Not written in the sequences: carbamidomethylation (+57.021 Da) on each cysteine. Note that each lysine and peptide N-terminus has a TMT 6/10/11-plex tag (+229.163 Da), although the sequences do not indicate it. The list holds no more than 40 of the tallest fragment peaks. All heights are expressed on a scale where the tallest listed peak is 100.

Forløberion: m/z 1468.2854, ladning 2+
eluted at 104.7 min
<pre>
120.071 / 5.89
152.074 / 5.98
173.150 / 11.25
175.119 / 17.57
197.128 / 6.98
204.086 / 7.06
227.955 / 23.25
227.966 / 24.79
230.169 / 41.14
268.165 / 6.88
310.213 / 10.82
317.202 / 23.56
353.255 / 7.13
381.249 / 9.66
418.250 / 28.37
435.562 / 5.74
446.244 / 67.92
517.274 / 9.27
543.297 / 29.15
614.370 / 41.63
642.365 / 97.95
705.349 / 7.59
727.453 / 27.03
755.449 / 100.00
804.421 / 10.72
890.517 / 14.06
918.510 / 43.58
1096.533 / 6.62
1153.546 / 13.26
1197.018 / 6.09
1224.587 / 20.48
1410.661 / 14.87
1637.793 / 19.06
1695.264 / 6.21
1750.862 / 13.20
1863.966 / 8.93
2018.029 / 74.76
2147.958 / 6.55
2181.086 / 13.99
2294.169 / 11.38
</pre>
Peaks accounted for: 175.119 = y1 +R; 517.274 = y5; 705.349 = y7 +TS; 804.421 = y8 +V; 1096.533 = y10 +YE; 1153.546 = y11 +G; 1224.587 = y12 +A; 1410.661 = y13 +W; 1637.793 = y15 +LN; 1750.862 = y16 +I; 1863.966 = y17 +L; 2018.029 = y19 +PG; 2181.086 = y20 +Y; 2294.169 = y21 +L; 317.202 = b1 +S; 446.244 = b2 +E; 543.297 = b3 +P; 642.365 = b4 +V; 755.449 = b5 +L; 918.510 = b6 +Y; 418.250 = a2; 614.370 = a4; 727.453 = a5; 890.517 = a6; 197.128 = int. PV; 268.165 = int. PGL; 310.213 = int. PVL; 381.249 = int. PGLI; 230.169 = cleaved tag
Best candidate: SEPVLYPGLILNWAGYEVTSGGVER (0.90)
Modifications: only the fixed ones | Calculated mass: 2934.5330 Da | Cleavages seen: 17 of 24 | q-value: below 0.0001

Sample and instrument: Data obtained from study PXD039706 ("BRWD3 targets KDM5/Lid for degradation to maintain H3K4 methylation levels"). This one is from Drosophila melanogaster. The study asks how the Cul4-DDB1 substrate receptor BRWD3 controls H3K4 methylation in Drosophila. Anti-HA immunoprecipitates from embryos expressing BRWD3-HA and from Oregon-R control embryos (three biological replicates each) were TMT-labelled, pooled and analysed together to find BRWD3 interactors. Recorded for this sample: material: embryos; time: 18-24 h after egg laying; extract: anti-HA immunoprecipitation; mixed conditions: BRWD3-HA IP and Oregon-R control IP, 3 replicates each. Enzyme used for proteolysis: trypsin. Fragmentation: HCD; instrument: Orbitrap Fusion.